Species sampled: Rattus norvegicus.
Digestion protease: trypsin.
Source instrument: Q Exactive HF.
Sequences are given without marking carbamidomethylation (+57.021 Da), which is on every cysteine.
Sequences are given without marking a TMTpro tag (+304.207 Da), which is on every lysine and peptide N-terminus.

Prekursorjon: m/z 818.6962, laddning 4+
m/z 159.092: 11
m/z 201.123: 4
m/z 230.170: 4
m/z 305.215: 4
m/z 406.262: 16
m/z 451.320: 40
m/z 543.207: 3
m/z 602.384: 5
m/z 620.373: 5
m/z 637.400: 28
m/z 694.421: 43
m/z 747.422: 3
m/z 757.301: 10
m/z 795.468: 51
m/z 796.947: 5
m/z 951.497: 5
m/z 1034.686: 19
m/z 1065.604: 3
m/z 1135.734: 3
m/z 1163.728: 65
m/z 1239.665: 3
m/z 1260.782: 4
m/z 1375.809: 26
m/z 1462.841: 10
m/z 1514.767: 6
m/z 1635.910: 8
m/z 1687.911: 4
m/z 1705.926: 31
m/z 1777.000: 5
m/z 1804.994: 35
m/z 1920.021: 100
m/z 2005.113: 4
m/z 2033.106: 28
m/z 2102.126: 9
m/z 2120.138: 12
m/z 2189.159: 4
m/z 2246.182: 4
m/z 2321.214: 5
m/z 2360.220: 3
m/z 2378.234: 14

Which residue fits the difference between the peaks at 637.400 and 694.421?
Here the gap is 57.021, a match for glycine (G) with its residue mass of 57.021.

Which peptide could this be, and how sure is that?
TPVKEPN(deam)SENVDISSGGGVTGWK - 0.95

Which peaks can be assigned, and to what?
1920.021 -> b(12); 1163.728 -> b(5); 795.468 -> y(4); 694.421 -> y(3); 451.320 -> y(1); 1804.994 -> b(11); 1705.926 -> b(10); 637.400 -> y(2); 2033.106 -> b(13); 1375.809 -> b(7); 1034.686 -> b(4); 406.262 -> b(1); 2378.234 -> b(18); 2120.138 -> b(14); 159.092 -> imm W; 1462.841 -> b(8); 2102.126 -> b(14)-H2O; 2321.214 -> b(17); 620.373 -> y(2)-NH3; 602.384 -> b(3); 1777.000 -> a(11); 201.123 -> int(IS); 1260.782 -> b(6); 2189.159 -> b(15)-H2O; 1687.911 -> b(10)-H2O; 2246.182 -> b(16)-H2O; 2005.113 -> a(13); 305.215 -> intact tag; 1135.734 -> a(5); 1065.604 -> y(8); 1239.665 -> y(10); 543.207 -> int(PN(deam)SEN); 2360.220 -> b(18)-H2O

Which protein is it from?
Ras-related protein Rab-10 (Rab10, P35281), residues 174 to 196; number of other genes with the same peptide: 1.

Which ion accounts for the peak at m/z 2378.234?
The annotation at m/z 2378.234 is b(18), which stands for the first 18 residues (TPVKEPNSENVDISSGGG), charge 1+.